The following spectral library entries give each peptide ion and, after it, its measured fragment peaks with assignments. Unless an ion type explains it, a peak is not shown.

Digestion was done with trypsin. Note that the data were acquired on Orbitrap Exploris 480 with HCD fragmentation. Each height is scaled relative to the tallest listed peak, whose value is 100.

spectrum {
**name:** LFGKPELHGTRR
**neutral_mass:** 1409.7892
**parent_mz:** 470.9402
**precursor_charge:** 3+
# mz	INTENSITY	label
110.07	6.8	immonium H
120.08	24.8	immonium F
175.12	14.2	y1
186.12	16.8	int(GK)
233.17	24.0	a2
261.16	4.2	b2
370.22	9.4	y6^2+
384.22	3.3	y10^3+
433.24	17.6	y11^3+
474.76	11.8	y8-17^2+
483.27	80.7	y8^2+
547.32	6.6	y9^2+
567.32	7.2	y10-17^2+
575.83	100.0	y10^2+
649.36	44.8	y11^2+
948.51	3.1	y8-17
}
Posterior probability: 99%

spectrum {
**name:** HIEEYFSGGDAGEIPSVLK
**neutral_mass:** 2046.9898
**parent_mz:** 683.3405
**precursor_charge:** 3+
# mz	INTENSITY	label
102.06	9.7	immonium E
110.07	17.2	immonium H
115.05	4.6	int(GG)
120.08	65.9	immonium F
129.10	17.2	y1-18
130.09	5.1	y1-17
136.08	22.3	immonium Y
145.06	6.1	int(SG)
147.11	8.4	y1
202.08	12.9	int(SGG)
215.14	5.8	y4-17^2+
217.10	4.9	int(FS-18)
223.16	12.5	a2
230.08	14.9	int(GGD)
235.11	6.9	int(FS)
244.10	5.3	int(GDA)
251.15	16.5	b2
258.11	4.7	int(AGE)
260.20	12.7	y2
272.18	6.2	y5^2+
284.16	11.7	int(PSV)
301.12	5.6	int(GGDA)
317.11	28.3	int(SGGD)
380.20	5.8	b3
397.25	11.0	int(IPSV)
444.70	6.6	b7-18^2+
453.71	6.6	b7^2+
473.21	12.1	b8-18^2+
509.23	26.1	b4
543.35	100.0	y5
559.24	15.3	b10-18^2+
644.31	12.6	a5
656.44	35.2	y6
672.30	69.1	b5
785.48	16.5	y7
791.38	13.8	a6
819.37	51.8	b6
824.49	4.5	y8-18
842.50	82.6	y8
888.39	9.6	b7-18
906.41	17.6	b7
913.54	19.1	y9
963.41	5.4	b8
1020.46	8.4	b9
1135.48	22.4	b10
1142.62	6.4	y12
1206.52	5.9	b11
1392.58	13.0	b13
}
Posterior probability: 99%

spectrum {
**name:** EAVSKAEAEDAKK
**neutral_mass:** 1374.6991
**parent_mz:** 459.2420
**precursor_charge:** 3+
# mz	INTENSITY	label
102.06	33.7	a1
129.10	100.0	y1-18
130.09	7.9	y1-17
147.11	30.9	y1
173.09	23.6	a2
173.63	8.3	y3^2+
183.08	18.2	b2-18
200.14	26.3	int(KA)
201.09	11.4	b2
216.14	28.3	int(SK)
275.21	5.1	y2
282.15	6.4	b3-18
286.66	13.4	y5-18^2+
316.11	4.7	int(AED)
329.18	21.6	int(KAE)
331.18	10.5	y6^2+
346.25	11.8	y3
369.18	4.7	b4-18
392.55	7.7	y11^3+
416.22	10.9	int(SKAE)
453.24	21.7	prec-18^3+
461.27	27.9	y4
495.27	26.1	y9^2+
529.78	23.3	y10-18^2+
530.27	8.7	y10-17^2+
538.79	89.7	y10^2+
568.31	13.6	b6-18
572.31	4.3	y5-18
588.32	35.6	y11^2+
590.32	24.0	y5
623.84	9.2	y12^2+
661.36	27.1	y6
697.35	22.2	b7-18
715.35	5.2	b7
768.39	10.8	b8-18
790.40	14.5	y7
861.44	36.6	y8
}
Posterior probability: 99%

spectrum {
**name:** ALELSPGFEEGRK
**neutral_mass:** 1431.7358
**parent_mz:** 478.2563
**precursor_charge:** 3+
# mz	INTENSITY	label
102.06	10.4	immonium E
120.08	19.1	immonium F
129.10	30.9	y1-18
147.11	5.2	y1
155.08	6.5	int(PG)
157.10	5.6	int(SP-28)
157.13	81.6	a2
167.08	5.0	int(SP-18)
183.11	19.4	int(LS-18)
185.09	8.7	int(SP)
185.13	36.3	b2
201.12	20.6	int(LS)
215.14	20.9	int(LE-28)
243.13	14.1	int(LE)
411.71	4.8	y7^2+
460.24	100.0	y8^2+
489.28	6.1	y4
503.75	45.2	y9^2+
560.30	11.1	y10^2+
615.81	12.9	y11-18^2+
618.33	11.5	y5
624.83	14.9	y11^2+
765.39	7.6	y6
822.41	20.7	y7
919.47	30.6	y8
1006.51	10.6	y9
}
Posterior probability: 99%